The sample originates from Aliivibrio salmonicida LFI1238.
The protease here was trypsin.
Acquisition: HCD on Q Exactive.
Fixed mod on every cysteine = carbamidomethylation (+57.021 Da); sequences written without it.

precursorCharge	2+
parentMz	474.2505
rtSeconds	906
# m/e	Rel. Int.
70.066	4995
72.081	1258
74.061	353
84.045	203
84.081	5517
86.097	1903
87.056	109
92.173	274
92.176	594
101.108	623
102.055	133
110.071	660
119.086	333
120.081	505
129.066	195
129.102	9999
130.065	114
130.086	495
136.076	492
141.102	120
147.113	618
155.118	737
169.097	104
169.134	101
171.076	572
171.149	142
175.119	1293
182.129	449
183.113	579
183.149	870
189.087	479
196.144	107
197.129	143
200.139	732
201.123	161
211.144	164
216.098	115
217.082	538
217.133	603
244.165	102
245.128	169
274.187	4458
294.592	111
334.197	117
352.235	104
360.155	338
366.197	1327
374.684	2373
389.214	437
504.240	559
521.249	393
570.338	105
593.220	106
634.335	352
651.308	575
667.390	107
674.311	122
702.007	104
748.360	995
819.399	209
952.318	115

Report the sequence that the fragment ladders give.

The precursor ion (m/z 474.2505, charge 2+) has a neutral mass of 946.486 Da.

y series (read from the C-terminus; start 19.018, water plus a proton):
y1 175.119: +156.101 = R
y2 274.187: +99.068 = V
y3 389.214: +115.027 = D
y4 504.240: +115.026 = D
y5 651.308: +147.068 = F
y6 748.360: +97.052 = P
y7 819.399: +71.039 = A
Final y -> MH+: 128.09 = K

b series (read from the N-terminus; start 1.007, a proton):
b2 200.139: +199.132 = tentatively A + K, order unknown
b(n) 674.311: +474.172 = residues left unassigned
Last b ion to whole peptide (MH+, less water): 255.17 = tentatively R + V, order unknown

The matching sequence is KAPFDDVR, which has a calculated mass of 946.487 Da.

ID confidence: very strong
Interpreted peaks: 70.066 -> Imm-P, 72.081 -> Imm-V, 84.081 -> Imm-K-NH3, 101.108 -> a1, 120.081 -> Imm-F, 175.119 -> y1, 182.129 -> b2-H2O, 183.113 -> b2-NH3, 200.139 -> b2, 274.187 -> y2, 360.155 -> internal PFD, 374.684 -> y6++, 389.214 -> y3, 504.240 -> y4, 651.308 -> y5, 674.311 -> b6, 748.360 -> y6, 819.399 -> y7